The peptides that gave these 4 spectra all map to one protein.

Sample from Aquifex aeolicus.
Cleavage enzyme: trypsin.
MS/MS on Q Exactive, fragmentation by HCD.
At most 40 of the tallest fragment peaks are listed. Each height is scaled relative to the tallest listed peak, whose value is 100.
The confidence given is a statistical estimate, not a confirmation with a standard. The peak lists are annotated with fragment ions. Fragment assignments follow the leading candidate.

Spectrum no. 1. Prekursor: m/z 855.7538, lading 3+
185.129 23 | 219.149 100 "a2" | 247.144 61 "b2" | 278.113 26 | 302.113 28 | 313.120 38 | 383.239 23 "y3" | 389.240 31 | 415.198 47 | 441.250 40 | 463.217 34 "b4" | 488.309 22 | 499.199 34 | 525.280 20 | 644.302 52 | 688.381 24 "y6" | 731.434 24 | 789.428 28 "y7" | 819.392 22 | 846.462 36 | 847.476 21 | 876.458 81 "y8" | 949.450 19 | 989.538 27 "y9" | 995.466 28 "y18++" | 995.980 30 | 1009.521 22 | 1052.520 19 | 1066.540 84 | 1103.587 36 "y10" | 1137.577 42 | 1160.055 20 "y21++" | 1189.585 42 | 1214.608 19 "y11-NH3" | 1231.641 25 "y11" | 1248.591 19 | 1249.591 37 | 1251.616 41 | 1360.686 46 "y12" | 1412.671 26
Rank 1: VFTDIGDEQSIEQNLSTFSAHVK
Reliability: 99%

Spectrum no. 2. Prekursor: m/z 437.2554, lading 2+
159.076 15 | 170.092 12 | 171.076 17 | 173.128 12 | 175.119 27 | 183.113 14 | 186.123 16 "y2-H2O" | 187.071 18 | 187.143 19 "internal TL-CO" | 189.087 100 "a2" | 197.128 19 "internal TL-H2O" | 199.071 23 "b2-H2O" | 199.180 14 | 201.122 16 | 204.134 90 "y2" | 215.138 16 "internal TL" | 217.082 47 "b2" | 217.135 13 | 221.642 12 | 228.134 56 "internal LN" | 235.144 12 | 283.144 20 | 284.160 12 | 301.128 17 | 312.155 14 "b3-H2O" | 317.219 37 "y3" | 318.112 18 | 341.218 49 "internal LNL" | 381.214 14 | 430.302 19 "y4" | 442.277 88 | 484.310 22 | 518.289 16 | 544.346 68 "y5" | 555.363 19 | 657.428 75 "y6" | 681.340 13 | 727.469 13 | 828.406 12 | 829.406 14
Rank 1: DTLNLIGK
Reliability: 99%

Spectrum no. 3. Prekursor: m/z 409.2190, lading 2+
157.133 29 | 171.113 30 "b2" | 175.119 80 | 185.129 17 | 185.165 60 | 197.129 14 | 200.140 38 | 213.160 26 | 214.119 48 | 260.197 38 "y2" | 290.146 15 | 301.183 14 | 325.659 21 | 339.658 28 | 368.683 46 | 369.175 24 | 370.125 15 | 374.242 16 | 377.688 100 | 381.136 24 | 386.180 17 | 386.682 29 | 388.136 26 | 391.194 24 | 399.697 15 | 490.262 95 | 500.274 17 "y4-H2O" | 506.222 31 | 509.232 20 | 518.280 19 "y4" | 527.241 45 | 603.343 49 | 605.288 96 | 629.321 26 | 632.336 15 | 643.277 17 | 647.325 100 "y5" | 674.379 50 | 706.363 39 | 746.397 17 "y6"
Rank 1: AVEEEIK
Reliability: 95%

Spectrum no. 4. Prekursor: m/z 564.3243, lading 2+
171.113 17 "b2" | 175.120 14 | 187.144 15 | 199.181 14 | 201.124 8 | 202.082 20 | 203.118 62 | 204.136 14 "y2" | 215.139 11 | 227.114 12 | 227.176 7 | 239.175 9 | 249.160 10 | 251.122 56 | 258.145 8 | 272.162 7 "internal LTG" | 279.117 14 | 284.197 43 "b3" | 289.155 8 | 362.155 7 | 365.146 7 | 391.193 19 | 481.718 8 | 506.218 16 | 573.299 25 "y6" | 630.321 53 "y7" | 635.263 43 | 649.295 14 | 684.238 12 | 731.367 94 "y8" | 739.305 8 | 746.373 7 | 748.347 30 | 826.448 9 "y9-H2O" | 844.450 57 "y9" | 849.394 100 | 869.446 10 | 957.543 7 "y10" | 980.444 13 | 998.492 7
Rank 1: GLILTGPNTGGK
Reliability: 99%
Probable second peptide in the scan: FMTIEDSER (2+, m/z 564.26): 175.120 y1, 279.117 b2, 391.193 y3, 506.218 y4, 635.263 y5, 748.347 y6, 849.394 y7

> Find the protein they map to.
Endonuclease MutS2 (mutS2, O67287).

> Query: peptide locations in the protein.
AVEEEIK (158-164), GLILTGPNTGGK (324-335), VFTDIGDEQSIEQNLSTFSAHVK (369-391), DTLNLIGK (680-687).

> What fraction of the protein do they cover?
Of the 762 residues in the protein, the peptides cover 50, or 7%.